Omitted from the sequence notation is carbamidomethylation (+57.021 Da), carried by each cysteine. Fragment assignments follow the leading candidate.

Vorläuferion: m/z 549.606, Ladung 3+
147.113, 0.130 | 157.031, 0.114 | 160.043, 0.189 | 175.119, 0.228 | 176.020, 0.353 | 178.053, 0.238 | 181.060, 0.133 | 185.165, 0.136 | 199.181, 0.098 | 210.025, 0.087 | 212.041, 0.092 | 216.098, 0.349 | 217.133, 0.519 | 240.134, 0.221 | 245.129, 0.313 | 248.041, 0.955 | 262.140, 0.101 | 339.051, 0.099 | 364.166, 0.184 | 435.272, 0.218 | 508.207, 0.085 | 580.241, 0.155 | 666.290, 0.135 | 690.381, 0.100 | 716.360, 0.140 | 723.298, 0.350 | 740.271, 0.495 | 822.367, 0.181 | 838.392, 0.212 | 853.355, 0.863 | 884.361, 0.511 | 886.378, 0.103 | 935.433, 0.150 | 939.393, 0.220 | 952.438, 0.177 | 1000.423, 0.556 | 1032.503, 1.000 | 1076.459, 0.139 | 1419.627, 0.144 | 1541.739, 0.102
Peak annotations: 147.113 -> y1 +K, 262.140 -> y2 +D, 508.207 -> y4 +MD, 723.298 -> y6 +SQ, 822.367 -> y7 +V, 1032.503 -> y9 +PL, 716.360 -> y13++, 216.098 -> b2 +SQ
ID: SQAAEKPLVSQMDDK [confident]
PTMs: none
Chemical formula: C68H115N19O26S
Explained intensity: 22%
Bonds covered: 7 of 14
Source protein: RNA exonuclease 4 (Rexo4, Q6PAQ4)
Precursor neutral mass: 1645.796 Da

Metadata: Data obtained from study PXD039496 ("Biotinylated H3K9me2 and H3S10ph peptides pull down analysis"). Species sampled: Mus musculus. Protein digestion was performed with trypsin. The mass spectrometer was Orbitrap Fusion Lumos. The software merged each recognised isotope cluster into one peak at charge 1.